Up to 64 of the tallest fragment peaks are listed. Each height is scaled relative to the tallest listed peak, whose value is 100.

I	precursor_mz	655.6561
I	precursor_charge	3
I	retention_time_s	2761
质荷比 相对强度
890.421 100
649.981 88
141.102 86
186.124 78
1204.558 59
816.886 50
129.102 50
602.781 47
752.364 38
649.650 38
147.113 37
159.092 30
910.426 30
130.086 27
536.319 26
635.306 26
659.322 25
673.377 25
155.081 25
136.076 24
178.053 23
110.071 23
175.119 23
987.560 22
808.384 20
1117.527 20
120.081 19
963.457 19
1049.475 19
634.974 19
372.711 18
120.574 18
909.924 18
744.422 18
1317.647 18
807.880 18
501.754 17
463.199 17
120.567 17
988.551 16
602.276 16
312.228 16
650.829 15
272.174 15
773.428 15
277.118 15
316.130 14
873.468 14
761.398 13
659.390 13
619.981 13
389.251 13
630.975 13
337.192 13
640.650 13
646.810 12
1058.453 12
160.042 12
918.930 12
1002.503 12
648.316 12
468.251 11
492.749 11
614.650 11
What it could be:
- K[+57.0215]FEWLSDEEAHFNKK (prob. 80%)
- [+57.0215]-KFEWLSDEEAHFNKK (prob. 10%)
The peaks do not settle the modification site.
Protein match: Mitotic chromosome and X-chromosome-associated protein mix-1 (mix-1, Q09591)
Position in protein: 952-966
Assigned peaks for the leading candidate: 890.421 = y14++, 649.981 = parent-NH3+++, 1204.558 = y10+, 816.886 = y13++, 129.102 = y1-H2O+, 602.781 = y10++, 752.364 = y12++, 649.650 = parent-H2O+++, 147.113 = y1+, 159.092 = imm. W, 910.426 = b14++ 13C, 130.086 = y1-NH3+, 536.319 = y4+, 659.322 = y11++, 673.377 = y5+, 110.071 = imm. H, 808.384 = y13-H2O++ 13C, 1117.527 = y9+, 120.081 = imm. F, 963.457 = b7+, 372.711 = y6++, 909.924 = b14++, 744.422 = y6+, 1317.647 = y11+, 807.880 = y13-H2O++, 501.754 = y8++, 463.199 = int. FEW, 277.118 = int. FE, 316.130 = int. EW, 761.398 = b5+, 389.251 = y3+, 337.192 = y5++, 1002.503 = y8+, 648.316 = b4+, 492.749 = y8-H2O++

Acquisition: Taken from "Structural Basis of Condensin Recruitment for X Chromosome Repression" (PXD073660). The specimen is from Caenorhabditis elegans. Cleaved with trypsin. These spectra were measured on Orbitrap Ascend.